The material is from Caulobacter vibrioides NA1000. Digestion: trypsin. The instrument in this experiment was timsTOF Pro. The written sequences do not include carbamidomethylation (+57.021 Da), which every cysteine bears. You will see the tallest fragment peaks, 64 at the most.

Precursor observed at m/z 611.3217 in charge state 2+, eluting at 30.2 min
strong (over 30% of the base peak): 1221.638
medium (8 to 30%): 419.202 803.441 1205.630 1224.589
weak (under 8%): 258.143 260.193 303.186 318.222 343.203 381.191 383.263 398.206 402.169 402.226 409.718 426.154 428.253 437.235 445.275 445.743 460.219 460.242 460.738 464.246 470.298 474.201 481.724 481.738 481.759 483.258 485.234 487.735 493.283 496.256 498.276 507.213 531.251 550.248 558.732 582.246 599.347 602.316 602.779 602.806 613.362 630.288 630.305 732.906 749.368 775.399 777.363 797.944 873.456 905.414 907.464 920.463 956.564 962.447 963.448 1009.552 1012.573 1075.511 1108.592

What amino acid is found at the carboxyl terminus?
K, lysine.

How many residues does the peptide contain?
Peptide length = 10 residues.

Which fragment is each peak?
260.193: y2+
402.226: y7++
419.202: b3+
428.253: y4-NH3+
445.275: y4+
481.724: b8++
602.316: p-H2O++
602.806: p-NH3++
630.305: b5+
749.368: a6+
777.363: b6+
803.441: y7+
905.414: b7+
962.447: b8+
1075.511: b9+
1221.638: p+

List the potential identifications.
#1 RFDPNFQGLK 99%